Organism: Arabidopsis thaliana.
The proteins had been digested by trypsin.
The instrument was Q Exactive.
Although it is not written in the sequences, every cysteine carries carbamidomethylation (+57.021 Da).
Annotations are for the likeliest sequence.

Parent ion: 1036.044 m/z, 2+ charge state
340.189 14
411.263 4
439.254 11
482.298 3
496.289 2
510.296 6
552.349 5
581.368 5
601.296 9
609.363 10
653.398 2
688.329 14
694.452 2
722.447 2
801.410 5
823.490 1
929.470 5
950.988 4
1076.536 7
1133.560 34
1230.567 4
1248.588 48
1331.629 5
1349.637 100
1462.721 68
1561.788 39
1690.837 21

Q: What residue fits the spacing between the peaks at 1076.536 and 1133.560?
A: Peak-to-peak difference 57.024; matches glycine (G), residue mass 57.021.

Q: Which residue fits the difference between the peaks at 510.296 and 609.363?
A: Observed difference: 99.067. Matching residue: valine (V). Residue mass: 99.068.

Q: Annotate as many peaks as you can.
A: 340.189 int(PLE) | 439.254 int(PLEV) | 482.298 a5 | 510.296 b5 | 581.368 a6 | 601.296 y5 | 609.363 b6 | 688.329 y6 | 694.452 a7 | 722.447 b7 | 801.410 y7 | 823.490 b8 | 929.470 y8 | 950.988 y17^2 | 1076.536 y9 | 1133.560 y10 | 1230.567 y11-H2O | 1248.588 y11 | 1331.629 y12-H2O | 1349.637 y12 | 1462.721 y13 | 1561.788 y14 | 1690.837 y15

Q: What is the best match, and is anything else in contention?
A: GLPLEVITN(+0.98)GFQISPEEAR, 99%

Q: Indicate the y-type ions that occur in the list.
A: y5, y6, y7, y8, y9, y10, y11, y12, y13, y14, y15 and y17.